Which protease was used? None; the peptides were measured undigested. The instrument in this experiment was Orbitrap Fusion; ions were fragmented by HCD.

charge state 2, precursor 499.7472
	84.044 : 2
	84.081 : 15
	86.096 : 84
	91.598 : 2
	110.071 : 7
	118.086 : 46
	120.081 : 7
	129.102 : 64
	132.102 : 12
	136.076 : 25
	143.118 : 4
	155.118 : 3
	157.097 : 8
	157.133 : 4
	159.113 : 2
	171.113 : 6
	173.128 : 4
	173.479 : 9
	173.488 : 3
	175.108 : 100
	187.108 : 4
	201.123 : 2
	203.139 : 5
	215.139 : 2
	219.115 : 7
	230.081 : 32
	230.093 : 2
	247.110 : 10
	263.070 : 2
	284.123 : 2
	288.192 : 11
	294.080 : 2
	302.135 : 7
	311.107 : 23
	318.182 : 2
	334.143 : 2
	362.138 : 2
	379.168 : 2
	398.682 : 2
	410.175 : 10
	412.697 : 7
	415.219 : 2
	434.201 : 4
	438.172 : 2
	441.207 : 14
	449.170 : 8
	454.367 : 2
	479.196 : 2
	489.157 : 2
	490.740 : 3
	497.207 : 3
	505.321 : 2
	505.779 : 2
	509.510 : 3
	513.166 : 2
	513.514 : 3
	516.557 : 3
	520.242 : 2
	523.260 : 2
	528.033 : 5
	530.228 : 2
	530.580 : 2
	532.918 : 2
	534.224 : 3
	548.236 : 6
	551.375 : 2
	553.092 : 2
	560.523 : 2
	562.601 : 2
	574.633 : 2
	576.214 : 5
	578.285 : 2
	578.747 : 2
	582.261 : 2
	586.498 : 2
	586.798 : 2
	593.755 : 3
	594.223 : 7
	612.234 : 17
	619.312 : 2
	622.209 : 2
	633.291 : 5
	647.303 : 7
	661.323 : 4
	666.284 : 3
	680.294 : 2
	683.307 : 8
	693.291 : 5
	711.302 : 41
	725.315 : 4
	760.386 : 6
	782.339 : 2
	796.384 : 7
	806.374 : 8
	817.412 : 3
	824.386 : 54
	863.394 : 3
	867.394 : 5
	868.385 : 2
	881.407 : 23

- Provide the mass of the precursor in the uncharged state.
  997.480 Da; that is (m/z − 1.00728) times 2.

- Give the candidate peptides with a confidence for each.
  YM[Oxidation]VSDVLGV, very strong, 99%

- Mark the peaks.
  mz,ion
86.096,immonium L/I
118.086,y1
136.076,immonium Y
143.118,int LG-CO
157.097,y2-H2O
159.113,int VS-CO
171.113,int LG
175.108,y2
187.108,int VS
247.110,b2-CH4SO
284.123,int VSD-H2O
288.192,y3
302.135,int VSD
311.107,b2
334.143,int M[Oxidation]VS
410.175,b3
415.219,int SDVL
449.170,int M[Oxidation]VSD
479.196,b4-H2O
490.740,precursor-H2O 2+
497.207,b4
548.236,b5-CH4SO
594.223,b5-H2O
612.234,b5
647.303,b6-CH4SO
683.307,a6
693.291,b6-H2O
711.302,b6
760.386,b7-CH4SO
806.374,b7-H2O
817.412,y8-H2O
824.386,b7
863.394,b8-H2O
881.407,b8

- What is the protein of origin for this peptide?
  Snurportin-1 (SNUPN, O95149), residues 280 to 288.